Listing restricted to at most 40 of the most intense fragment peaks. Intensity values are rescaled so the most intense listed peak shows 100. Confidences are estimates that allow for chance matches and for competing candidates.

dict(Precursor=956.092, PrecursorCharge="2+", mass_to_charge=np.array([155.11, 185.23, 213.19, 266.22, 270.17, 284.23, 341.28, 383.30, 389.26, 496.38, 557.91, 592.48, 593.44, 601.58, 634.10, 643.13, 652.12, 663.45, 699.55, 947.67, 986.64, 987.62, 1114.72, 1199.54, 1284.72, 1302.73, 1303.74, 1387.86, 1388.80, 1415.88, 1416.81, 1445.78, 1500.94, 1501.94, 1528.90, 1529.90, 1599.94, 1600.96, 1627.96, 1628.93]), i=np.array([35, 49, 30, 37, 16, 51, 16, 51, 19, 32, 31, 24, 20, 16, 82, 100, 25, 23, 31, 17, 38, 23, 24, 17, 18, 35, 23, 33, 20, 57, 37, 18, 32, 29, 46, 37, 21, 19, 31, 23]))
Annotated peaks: {"y1": 155.11, "y2": 284.23, "y3": 383.30, "y4": 496.38, "b2": 213.19, "b3": 270.17, "b6": 663.45, "b9": 986.64, "b10": 1114.72, "b10++": 557.91, "b11++": 601.58, "b12": 1302.73, "b12++": 652.12, "b13": 1415.88, "b14": 1528.90, "b15": 1627.96, "y2-H2O": 266.22, "b12-H2O": 1284.72, "a2": 185.23, "a4": 341.28, "y5-NH3 or b11-H2O++": 592.48, "b9 iso1": 987.62, "b12 iso1": 1303.74, "b13 iso1": 1416.81, "b14 iso1": 1529.90, "b15 iso1": 1628.93}
Possible sequences:
#1 VLGVQR(+10.01)PLLQSTIIVEK(+8.01) (prob. 99%)
Mods: a heavy SILAC label on R6 and a heavy SILAC label on K17; Chemical formula: C74[13C]12H153N17[15N]6O24; Monoisotopic mass: 1910.1684 Da; Matched intensity: 64%; Protein: Exocyst complex component 4 (EXOC4, Q96A65); Location: 569-585; Measured neutral mass: 1910.169 Da

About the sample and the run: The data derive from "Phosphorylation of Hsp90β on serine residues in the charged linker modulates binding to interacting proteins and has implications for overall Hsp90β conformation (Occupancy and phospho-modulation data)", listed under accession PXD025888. The biological material was derived from Homo sapiens. For these measurements the instrument was Orbitrap Fusion. Fragment m/z values are accurate only to about 0.5.